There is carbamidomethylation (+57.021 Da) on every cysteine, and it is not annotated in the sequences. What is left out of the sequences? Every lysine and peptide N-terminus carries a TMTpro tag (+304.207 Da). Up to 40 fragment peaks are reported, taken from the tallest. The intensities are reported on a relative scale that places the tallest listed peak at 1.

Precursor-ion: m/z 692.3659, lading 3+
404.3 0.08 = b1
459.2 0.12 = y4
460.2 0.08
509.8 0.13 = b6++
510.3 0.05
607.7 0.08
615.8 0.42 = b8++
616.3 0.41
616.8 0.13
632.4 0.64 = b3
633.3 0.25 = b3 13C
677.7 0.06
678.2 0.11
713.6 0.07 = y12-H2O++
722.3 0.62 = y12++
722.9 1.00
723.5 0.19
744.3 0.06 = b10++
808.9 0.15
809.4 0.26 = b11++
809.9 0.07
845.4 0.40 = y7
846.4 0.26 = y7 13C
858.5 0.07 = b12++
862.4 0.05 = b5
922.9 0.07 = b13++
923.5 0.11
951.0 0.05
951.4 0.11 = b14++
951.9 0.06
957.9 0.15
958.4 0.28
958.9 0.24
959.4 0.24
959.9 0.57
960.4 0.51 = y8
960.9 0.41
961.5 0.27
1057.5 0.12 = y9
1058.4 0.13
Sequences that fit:
1. VLDTERPDAWEVQGR, 99%
Modified residues: only the fixed ones | Elemental formula: C84[13C]7H144N24[15N]2O29 | Monoisotopic mass: 2074.0768 Da | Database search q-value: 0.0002 | Observed mass: 2074.076 Da

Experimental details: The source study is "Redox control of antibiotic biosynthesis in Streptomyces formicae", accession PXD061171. The sample under study is from Streptomyces formicae. Experimental condition: material: whole-cell biomass; medium: SFM agar; time: 5 days growth. Digestion enzyme: trypsin. Peptides were fragmented with CID and the spectra were recorded on Orbitrap Eclipse. The fragment scans are low resolution (about ±0.5 m/z).